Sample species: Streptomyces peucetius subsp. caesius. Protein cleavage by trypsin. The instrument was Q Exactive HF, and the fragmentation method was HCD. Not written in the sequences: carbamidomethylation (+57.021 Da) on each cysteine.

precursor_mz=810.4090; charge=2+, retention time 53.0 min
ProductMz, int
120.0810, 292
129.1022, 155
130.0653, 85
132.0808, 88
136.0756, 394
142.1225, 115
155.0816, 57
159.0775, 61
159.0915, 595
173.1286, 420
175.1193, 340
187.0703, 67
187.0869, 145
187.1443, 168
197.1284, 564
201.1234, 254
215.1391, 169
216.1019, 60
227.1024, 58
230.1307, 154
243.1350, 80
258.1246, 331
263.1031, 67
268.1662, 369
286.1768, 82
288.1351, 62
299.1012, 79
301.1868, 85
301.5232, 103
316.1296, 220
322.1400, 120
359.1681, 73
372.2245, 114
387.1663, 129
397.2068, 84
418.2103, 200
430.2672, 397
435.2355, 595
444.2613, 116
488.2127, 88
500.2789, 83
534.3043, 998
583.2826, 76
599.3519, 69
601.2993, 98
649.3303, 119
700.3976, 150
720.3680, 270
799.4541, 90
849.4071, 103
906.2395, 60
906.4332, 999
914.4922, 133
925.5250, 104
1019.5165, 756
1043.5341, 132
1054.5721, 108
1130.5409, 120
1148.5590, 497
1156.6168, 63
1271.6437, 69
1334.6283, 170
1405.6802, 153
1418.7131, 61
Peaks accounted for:
906.4332	y8
534.3043	y4
1019.5165	y9
159.0915	W immonium
435.2355	y3
197.1284	b2-H2O
1148.5590	y10
136.0756	Y immonium
268.1662	b3-H2O
175.1193	y1
258.1246	int(AW)
720.3680	y6
316.1296	int(WE)
418.2103	y3-NH3
1334.6283	y11
215.1391	b2
187.1443	a2
230.1307	int(AW-CO)
1405.6802	y12
387.1663	int(AWE)
1130.5409	y10-H2O
649.3303	y5
849.4071	y7
601.2993	b5
488.2127	int(TAWE)
286.1768	b3
243.1350	int(EL)
583.2826	b5-H2O
187.0703	int(GE)
288.1351	int(WE-CO)
159.0775	int(GE-CO)
Hits: {"LTAWELGEADVPYR": "near certain, 99%"}
Mods: none | Theoretical neutral mass: 1618.7991 Da | Intensity explained: 69% | Bonds covered: 11 of 13 | Measured neutral mass: 1618.803 Da | Order not shown by the fragments: L1-T2, P12-Y13
Further peaks fit a co-eluting peptide: TVFDLEDVTVQAGPK (2+), giving b2 201.1234, y3 301.1868, y4 372.2245, y6 599.3519, y7 700.3976, y9 914.4922, y10 1043.5341, y11 1156.6168, y12 1271.6437, y13 1418.7131